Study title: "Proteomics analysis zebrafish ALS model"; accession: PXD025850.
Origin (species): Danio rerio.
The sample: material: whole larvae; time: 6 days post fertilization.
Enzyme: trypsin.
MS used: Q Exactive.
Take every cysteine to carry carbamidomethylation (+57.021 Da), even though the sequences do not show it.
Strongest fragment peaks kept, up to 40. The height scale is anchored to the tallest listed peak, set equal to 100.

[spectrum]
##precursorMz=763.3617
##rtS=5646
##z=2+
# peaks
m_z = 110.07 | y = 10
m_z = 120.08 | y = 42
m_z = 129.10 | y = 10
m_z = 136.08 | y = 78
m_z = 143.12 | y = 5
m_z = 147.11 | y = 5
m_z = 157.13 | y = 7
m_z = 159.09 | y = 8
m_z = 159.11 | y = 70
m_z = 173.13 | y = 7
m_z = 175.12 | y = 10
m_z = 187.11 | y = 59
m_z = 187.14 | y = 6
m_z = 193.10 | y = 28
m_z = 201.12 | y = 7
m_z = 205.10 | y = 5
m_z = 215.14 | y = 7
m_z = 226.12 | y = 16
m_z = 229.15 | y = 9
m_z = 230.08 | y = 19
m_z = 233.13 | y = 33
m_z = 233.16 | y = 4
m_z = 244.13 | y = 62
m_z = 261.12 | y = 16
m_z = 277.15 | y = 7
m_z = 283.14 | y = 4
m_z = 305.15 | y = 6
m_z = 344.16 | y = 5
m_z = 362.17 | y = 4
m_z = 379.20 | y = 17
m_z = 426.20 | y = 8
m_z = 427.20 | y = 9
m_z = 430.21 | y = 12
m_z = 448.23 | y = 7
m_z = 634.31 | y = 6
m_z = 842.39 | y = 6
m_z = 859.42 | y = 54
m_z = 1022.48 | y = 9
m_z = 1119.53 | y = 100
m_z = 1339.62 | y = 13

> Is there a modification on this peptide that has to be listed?
Modifications to report: none.

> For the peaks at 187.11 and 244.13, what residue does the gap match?
The peaks are 57.02 apart, matching glycine (G) with residue mass 57.02.

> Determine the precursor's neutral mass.
That works out to 1524.709 Da: (m/z − 1.00728) × 2.

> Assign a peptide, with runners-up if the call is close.
SVGYPYPQWSWR (0.99)

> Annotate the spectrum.
136.08 → imm. Y
159.09 → imm. W
159.11 → a2+
175.12 → y1+
187.11 → b2+
226.12 → b3-H2O+
233.13 → int(YP-CO)
244.13 → b3+
261.12 → int(YP)
430.21 → y6++
448.23 → y3+
634.31 → y4+
842.39 → y6-NH3+
859.42 → y6+
1022.48 → y7+
1119.53 → y8+
1339.62 → y10+

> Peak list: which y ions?
y1, y3, y4, y6, y7, y8 and y10.